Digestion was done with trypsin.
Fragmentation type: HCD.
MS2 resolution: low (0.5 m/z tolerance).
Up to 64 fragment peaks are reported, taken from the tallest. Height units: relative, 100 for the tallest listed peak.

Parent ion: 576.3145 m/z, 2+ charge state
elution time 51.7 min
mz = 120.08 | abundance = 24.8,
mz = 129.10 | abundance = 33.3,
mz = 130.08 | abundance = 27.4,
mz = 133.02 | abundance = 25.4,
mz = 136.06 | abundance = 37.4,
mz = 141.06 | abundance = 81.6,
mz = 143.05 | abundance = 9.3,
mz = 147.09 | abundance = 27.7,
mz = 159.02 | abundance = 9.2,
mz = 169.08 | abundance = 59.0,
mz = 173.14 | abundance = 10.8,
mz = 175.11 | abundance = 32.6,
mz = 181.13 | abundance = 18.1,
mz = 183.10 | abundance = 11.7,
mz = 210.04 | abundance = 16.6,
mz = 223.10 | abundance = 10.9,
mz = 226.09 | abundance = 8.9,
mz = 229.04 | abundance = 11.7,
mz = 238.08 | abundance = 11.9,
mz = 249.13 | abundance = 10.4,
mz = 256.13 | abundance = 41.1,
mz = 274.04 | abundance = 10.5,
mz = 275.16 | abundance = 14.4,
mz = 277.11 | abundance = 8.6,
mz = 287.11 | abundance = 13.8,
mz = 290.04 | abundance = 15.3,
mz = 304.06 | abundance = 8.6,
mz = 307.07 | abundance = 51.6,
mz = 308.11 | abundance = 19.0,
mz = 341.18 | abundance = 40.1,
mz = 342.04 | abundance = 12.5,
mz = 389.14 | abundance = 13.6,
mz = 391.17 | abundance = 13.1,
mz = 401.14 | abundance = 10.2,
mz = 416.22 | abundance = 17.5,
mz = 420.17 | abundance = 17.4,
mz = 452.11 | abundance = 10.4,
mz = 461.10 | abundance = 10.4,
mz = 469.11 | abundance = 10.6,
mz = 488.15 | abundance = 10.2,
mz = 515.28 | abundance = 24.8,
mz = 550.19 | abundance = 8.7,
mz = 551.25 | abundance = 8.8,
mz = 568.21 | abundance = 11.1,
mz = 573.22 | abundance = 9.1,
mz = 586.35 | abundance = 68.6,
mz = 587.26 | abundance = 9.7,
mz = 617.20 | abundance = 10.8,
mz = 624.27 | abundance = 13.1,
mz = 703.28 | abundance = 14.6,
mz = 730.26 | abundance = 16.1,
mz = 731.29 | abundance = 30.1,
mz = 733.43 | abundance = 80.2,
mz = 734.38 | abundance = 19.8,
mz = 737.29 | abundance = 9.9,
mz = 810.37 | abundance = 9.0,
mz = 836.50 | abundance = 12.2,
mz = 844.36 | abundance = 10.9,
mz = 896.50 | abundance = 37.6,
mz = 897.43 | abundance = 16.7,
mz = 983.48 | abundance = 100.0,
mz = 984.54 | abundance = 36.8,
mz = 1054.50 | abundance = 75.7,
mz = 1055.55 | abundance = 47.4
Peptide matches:
* PASYFAVAVAR: confident, 99%
Monoisotopic mass: 1150.6135 Da | Bond coverage: 8 of 10
Peak annotations:
immonium F: 120.08
immonium Y: 136.06
a(2): 141.06
b(2): 169.08
y(1): 175.11
b(3)-H2O: 238.08
b(3): 256.13
a(4): 391.17
b(4)-H2O: 401.14
y(4): 416.22
y(5): 515.28
y(6): 586.35
y(6) 13C: 587.26
y(7): 733.43
y(7) 13C: 734.38
y(8): 896.50
y(8) 13C: 897.43
y(9): 983.48
y(9) 13C: 984.54
y(10): 1054.50
y(10) 13C: 1055.55